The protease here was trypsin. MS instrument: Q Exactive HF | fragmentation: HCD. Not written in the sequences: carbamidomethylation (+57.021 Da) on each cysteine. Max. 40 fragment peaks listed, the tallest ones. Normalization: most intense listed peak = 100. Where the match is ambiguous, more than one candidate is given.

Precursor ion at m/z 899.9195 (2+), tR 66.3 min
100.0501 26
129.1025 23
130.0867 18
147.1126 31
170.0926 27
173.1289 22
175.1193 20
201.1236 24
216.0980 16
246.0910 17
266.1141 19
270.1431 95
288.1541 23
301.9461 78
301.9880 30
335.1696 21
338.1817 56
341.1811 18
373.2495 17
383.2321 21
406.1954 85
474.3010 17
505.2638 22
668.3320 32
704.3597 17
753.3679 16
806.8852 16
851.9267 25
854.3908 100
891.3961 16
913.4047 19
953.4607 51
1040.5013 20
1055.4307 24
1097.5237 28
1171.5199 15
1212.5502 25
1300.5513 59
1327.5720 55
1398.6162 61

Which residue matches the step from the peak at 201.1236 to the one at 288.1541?
The separation is 87.0305, consistent with serine (S) at residue mass 87.0320.

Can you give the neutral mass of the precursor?
Multiplying (m/z − 1.00728) by 2 gives a neutral mass of 1797.824 Da.

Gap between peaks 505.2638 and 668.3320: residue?
The observed gap, 163.0682, agrees with the residue mass of tyrosine (Y), 163.0633.

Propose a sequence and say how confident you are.
  LSSLADN(+0.98)GSVGEYVGSDK (prob. 0.99)

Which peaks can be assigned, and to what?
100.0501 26 unassigned
129.1025 23 y1-18
130.0867 18 y1-17
147.1126 31 y1
170.0926 27 unassigned
173.1289 22 a2
175.1193 20 unassigned
201.1236 24 b2
216.0980 16 unassigned
246.0910 17 unassigned
266.1141 19 unassigned
270.1431 95 b3-18
288.1541 23 b3
301.9461 78 unassigned
301.9880 30 unassigned
335.1696 21 unassigned
338.1817 56 unassigned
341.1811 18 unassigned
373.2495 17 unassigned
383.2321 21 b4-18
406.1954 85 y4
474.3010 17 unassigned
505.2638 22 y5
668.3320 32 y6
704.3597 17 unassigned
753.3679 16 unassigned
806.8852 16 unassigned
851.9267 25 unassigned
854.3908 100 y8
891.3961 16 p-17^2
913.4047 19 unassigned
953.4607 51 y9
1040.5013 20 y10
1055.4307 24 unassigned
1097.5237 28 y11
1171.5199 15 unassigned
1212.5502 25 y12
1300.5513 59 unassigned
1327.5720 55 y13
1398.6162 61 y14